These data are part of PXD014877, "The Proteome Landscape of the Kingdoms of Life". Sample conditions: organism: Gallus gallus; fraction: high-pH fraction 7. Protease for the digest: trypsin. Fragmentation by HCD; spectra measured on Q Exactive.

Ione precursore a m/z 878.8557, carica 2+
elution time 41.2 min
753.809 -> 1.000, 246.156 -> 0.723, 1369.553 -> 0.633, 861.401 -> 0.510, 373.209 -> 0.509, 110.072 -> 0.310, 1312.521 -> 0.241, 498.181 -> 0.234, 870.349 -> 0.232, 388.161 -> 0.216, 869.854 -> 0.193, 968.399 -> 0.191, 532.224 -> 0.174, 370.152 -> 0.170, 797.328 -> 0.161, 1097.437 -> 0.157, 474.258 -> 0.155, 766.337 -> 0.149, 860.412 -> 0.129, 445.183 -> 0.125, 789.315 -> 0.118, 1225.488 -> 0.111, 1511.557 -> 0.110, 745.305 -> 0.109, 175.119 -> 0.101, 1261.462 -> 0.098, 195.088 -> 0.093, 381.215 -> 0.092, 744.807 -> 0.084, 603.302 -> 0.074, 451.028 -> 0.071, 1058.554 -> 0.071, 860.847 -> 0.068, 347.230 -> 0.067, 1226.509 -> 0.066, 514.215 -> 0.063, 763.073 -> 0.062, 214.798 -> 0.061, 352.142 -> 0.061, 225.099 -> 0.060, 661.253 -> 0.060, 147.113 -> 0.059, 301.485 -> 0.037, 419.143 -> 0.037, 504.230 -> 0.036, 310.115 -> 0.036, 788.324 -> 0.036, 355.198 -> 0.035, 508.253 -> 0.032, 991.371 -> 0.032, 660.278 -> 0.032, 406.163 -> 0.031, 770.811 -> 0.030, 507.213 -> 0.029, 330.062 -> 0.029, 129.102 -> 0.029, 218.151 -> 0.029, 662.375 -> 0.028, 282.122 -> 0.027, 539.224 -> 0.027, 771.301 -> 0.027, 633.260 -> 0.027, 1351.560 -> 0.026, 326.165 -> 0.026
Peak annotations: 753.809 is y13(2+), 246.156 is y2, 1369.553 is y12, 110.072 is H immonium, 1312.521 is y11, 870.349 is prec-NH3(2+), 388.161 is b3, 869.854 is prec-H2O(2+), 968.399 is y8, 370.152 is b3-H2O, 797.328 is y14(2+), 1097.437 is y9, 766.337 is y6, 445.183 is b4, 789.315 is b7, 1225.488 is y10, 1511.557 is b13, 745.305 is y13-NH3(2+), 175.119 is y1, 195.088 is int HG, 744.807 is y13-H2O(2+), 225.099 is int SH, 788.324 is y14-H2O(2+), 508.253 is y4, 991.371 is b9, 660.278 is b6, 406.163 is int EEF, 282.122 is int SHG, 771.301 is b7-H2O
First choice: YSHGSQESDEEFDAR 99%
Modifications: none
Molecular formula: C72H101N21O31
Explained intensity: 64%
Bonds covered: 11 of 14
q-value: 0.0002
Protein: Cytochrome c oxidase subunit 5A, mitochondrial (COX5A, A0A8V0ZU95)
Position in protein: 26-40
Species: Gallus gallus
Neutral mass: 1755.697 Da
Residues the ladder does not order: S8-D9, F12-D13